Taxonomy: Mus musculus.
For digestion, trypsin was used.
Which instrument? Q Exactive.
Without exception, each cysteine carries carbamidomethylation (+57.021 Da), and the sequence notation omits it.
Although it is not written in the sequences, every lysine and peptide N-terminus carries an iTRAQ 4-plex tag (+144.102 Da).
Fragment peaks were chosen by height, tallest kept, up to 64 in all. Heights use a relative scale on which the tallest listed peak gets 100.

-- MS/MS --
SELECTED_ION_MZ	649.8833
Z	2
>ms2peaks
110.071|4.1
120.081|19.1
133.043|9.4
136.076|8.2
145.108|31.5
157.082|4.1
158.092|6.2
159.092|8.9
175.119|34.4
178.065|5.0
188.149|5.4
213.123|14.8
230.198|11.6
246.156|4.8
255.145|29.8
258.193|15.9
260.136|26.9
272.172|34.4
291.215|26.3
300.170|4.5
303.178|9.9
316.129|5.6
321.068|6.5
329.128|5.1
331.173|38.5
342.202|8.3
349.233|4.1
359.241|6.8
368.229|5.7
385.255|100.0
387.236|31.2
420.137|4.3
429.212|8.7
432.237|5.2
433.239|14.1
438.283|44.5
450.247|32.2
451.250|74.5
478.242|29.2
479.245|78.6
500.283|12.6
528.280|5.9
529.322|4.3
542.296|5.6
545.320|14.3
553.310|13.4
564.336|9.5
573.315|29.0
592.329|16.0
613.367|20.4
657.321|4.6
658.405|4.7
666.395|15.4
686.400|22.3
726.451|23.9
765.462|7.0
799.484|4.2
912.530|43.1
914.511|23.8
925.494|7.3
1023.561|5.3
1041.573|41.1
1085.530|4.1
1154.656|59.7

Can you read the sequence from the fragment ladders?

Precursor at m/z 649.8833 and 2+, hence neutral mass 1297.752 Da.

With water plus a proton (19.018) as the starting point, the y ladder from the C-terminus reads:
y1 175.119: +156.101 = R
y2 272.172: +97.053 = P
y3 385.255: +113.083 = L/I
y4 500.283: +115.028 = D
y5 613.367: +113.084 = L/I
y6 726.451: +113.084 = L/I
y7 912.530: +186.079 = W
y8 1041.573: +129.043 = E
Last y ion to MH+: 257.19 = L/I with the terminal +144.10

b series, read from the N-terminus, starting from a proton (1.007):
b1 258.193: +257.186 = L/I with the terminal +144.10
b2 387.236: +129.043 = E
b3 573.315: +186.079 = W
b4 686.400: +113.085 = L/I
b5 799.484: +113.084 = L/I
b6 914.511: +115.027 = D
Gap between the last b ion and the whole peptide (MH+, less water): 366.24 = residues not identified by this step

The peptide LEWLIDIPR is the match, with a theoretical mass of 1297.752 Da. The steps do not tell L from I, so the letters chosen there are not shown by the ladders.

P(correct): 0.99
Marked peaks: 145.108 cleaved tag | 158.092 y1-17 | 159.092 Imm-W | 175.119 y1 | 230.198 a1 | 255.145 y2-17 | 258.193 b1 | 272.172 y2 | 300.170 internal WL | 316.129 internal EW | 342.202 internal LID | 359.241 a2 | 368.229 y3-17 | 385.255 y3 | 387.236 b2 | 429.212 internal EWL | 500.283 y4 | 528.280 internal WLID | 542.296 internal EWLI | 545.320 a3 | 573.315 b3 | 613.367 y5 | 658.405 a4 | 686.400 b4 | 726.451 y6 | 799.484 b5 | 912.530 y7 | 914.511 b6 | 1023.561 y8-18 | 1041.573 y8